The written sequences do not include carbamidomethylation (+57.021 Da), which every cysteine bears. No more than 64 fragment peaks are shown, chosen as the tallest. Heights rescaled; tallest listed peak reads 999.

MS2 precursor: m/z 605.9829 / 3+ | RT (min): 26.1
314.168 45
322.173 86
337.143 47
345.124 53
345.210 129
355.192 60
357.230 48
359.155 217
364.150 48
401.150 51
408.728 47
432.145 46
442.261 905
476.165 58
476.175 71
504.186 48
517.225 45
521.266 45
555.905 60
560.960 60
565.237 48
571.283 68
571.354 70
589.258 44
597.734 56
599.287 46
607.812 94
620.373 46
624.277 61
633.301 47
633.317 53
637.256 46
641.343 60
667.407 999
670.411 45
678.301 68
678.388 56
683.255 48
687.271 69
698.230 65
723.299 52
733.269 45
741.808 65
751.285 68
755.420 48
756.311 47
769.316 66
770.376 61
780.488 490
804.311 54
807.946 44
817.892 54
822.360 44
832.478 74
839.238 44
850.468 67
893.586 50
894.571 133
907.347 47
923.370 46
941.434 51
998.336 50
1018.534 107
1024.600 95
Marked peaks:
ion	m/z
y3	345.210
y4	442.261
y6	667.407
y7	780.488
y8	893.586
y9	1024.600
b4	359.155
b6	517.225
b10	923.370
First choice: TAGEASTSSMLIPKPPTK 90%
Elemental formula: C78H134N20O27S; Mass error: -9.9 ppm; Matched intensity: 48%; Bonds covered: 8 of 17; Order not shown by the fragments: T1-E4, A5-S6, T7-S9, P13-K14, P16-K18

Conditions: Recorded for this sample: organism: Macaca fascicularis; material: sperm. The sample was digested using trypsin. Analysis was carried out on timsTOF Pro.